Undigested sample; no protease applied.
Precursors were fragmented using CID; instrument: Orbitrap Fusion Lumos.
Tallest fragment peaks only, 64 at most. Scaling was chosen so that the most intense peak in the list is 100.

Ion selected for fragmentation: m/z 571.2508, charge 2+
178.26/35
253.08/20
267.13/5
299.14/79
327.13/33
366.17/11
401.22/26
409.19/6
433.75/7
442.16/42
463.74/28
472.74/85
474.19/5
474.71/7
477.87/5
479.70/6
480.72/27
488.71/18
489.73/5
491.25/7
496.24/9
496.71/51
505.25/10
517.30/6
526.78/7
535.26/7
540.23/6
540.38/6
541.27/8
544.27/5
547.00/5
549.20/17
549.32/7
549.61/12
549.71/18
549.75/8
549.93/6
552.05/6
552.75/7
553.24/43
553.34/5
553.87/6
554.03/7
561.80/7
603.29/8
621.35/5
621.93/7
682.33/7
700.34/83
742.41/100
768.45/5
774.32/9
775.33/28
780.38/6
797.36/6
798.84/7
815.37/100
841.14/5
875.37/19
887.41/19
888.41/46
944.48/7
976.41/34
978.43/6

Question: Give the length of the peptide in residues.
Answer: 9 residues in total.

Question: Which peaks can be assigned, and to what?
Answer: y2 (267.13); y5 (603.29); y6 (700.34); y7 (815.37); y8 (978.43); b2 (327.13); b3 (442.16); b7 (875.37); b8 (976.41); b8 2+ (488.71); y6-H2O (682.33); y7-H2O (797.36); y8-H2O 2+ (480.72); b8-H2O 2+ (479.70); a2 (299.14)

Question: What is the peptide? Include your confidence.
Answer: YYDPHQATF
Confidence in the match: 0.99

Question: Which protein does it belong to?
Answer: Pecanex-like protein 1 (PCNX1, Q96RV3), residues 22 to 30.

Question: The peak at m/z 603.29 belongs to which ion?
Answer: m/z 603.29 represents y5, namely the last 5 residues (HQATF), charge 1+.

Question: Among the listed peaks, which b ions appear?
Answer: b2, b3, b7 and b8.